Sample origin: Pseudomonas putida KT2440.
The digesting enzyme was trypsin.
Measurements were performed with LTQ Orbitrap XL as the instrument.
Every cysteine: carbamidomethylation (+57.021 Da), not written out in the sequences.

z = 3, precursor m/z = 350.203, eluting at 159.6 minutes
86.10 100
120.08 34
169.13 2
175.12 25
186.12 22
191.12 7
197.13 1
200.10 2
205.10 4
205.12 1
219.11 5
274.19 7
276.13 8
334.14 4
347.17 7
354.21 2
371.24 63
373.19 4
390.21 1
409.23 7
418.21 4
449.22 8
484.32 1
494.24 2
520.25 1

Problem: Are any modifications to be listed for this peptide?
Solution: No, nothing to report.

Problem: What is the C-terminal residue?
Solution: R = arginine.

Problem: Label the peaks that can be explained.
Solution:
m/z 175.12: y1+
m/z 274.19: y2+
m/z 371.24: y3+
m/z 186.12: y3++
m/z 484.32: y4+
m/z 219.11: b2+
m/z 494.24: b5+
m/z 354.21: y3-NH3+
m/z 191.12: a2+
m/z 169.13: int(PV-CO)
m/z 197.13: int(PV)
m/z 200.10: int(GAA)
m/z 205.10: int(FG)
m/z 276.13: int(FGA)
m/z 347.17: int(FGAA)
m/z 86.10: Imm-L/I
m/z 120.08: Imm-F

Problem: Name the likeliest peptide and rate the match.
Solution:
1. AFFGAALPVR - 99%